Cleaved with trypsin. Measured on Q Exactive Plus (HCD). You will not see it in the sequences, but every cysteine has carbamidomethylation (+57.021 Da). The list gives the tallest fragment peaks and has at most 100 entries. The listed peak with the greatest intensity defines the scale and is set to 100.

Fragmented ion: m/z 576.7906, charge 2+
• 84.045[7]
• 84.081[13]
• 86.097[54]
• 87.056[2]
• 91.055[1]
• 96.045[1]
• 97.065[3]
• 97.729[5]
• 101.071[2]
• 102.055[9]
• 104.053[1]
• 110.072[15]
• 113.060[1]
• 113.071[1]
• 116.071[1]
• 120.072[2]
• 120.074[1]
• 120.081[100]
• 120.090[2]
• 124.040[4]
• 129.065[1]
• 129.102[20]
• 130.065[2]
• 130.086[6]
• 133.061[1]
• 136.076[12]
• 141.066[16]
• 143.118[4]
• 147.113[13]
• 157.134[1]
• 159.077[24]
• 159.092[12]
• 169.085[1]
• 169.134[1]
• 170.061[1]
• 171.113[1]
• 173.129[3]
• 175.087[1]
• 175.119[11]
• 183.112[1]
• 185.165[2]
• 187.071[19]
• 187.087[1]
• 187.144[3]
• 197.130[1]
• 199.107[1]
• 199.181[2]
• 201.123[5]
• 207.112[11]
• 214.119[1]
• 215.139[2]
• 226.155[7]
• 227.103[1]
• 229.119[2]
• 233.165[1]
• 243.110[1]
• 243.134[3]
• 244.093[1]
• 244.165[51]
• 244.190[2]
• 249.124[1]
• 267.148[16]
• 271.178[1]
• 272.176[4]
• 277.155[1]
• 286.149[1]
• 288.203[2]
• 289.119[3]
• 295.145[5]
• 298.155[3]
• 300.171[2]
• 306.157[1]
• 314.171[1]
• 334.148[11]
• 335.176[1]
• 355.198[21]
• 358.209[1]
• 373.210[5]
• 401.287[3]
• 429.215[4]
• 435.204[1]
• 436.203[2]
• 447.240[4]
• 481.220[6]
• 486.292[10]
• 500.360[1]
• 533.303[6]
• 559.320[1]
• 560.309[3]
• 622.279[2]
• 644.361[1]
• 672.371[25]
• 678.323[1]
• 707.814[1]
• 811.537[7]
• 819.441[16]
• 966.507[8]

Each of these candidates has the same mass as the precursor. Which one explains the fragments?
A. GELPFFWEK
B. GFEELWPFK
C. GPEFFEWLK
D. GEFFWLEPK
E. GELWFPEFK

Option D.

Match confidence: high, 99%
Identified fragments:
immonium F	120.08
immonium L/I	86.10
y2	244.17
y5	672.37
a2	159.08
y3-H2O	355.20
y1-H2O	129.10
b2	187.07
internal-FF-CO	267.15
y6	819.44
immonium K-NH3	84.08
y1	147.11
immonium W	159.09
y4	486.29
immonium E	102.06
y7	966.51
immonium E-H2O	84.05
y2-H2O	226.16
internal-FFW	481.22
y1-NH3	130.09
y3	373.21
internal-FF	295.15
internal-FWL	447.24
internal-WLE	429.22
internal-WL-CO	272.18
internal-LE	243.13
internal-WL	300.17
internal-LE-CO	215.14
internal-EP-CO	199.11
internal-EP	227.10